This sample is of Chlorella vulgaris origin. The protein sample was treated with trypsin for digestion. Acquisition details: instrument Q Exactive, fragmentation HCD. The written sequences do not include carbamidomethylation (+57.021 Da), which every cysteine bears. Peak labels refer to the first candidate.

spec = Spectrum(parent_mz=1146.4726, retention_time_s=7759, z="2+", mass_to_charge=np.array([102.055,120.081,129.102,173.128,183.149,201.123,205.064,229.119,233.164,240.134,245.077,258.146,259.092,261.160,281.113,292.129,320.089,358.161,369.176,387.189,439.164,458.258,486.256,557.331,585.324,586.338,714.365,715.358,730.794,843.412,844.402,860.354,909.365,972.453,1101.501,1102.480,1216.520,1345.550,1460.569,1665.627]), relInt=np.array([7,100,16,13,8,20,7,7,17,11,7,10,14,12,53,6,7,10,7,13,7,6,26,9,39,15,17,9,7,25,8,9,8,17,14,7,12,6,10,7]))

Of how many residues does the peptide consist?
Number of residues: 19.

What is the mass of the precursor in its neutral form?
2290.931 Da, from (m/z − 1.00728) × 2.

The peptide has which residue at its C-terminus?
Aspartate (D).

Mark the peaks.
120.08 → immonium F
281.11 → y2
585.32 → b5
486.26 → b4
843.41 → b7
201.12 → int SL
233.16 → int LF-28
972.45 → b8
714.37 → b6
259.09 → int EE
1101.50 → b9
387.19 → b3
173.13 → int SL-28
1216.52 → b10
261.16 → int LF
240.13 → b2-18
258.15 → b2
358.16 → int EEV
1460.57 → b12
557.33 → a5
369.18 → b3-18
320.09 → int DM[Oxidation]G
102.06 → immonium E
245.08 → int ED
439.16 → int M[Oxidation]GFS
229.12 → int EV
730.79 → b12^2+
205.06 → int M[Oxidation]G
458.26 → a4
1345.55 → b11
292.13 → int GFS

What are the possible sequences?
KEEVVEEEEDEDM[Oxidation]GFSLFD
Confidence: 99%

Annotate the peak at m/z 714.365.
Peak m/z 714.365 -> b6: the first 6 residues (KEEVVE), charge 1+.

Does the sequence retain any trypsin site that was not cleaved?
Uncut after K1; total 1.

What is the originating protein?
60S acidic ribosomal protein P2 (D9Q98_003054, A0A9D4TUK1), residues 92 to 110; it is shared, with other genes numbering 1.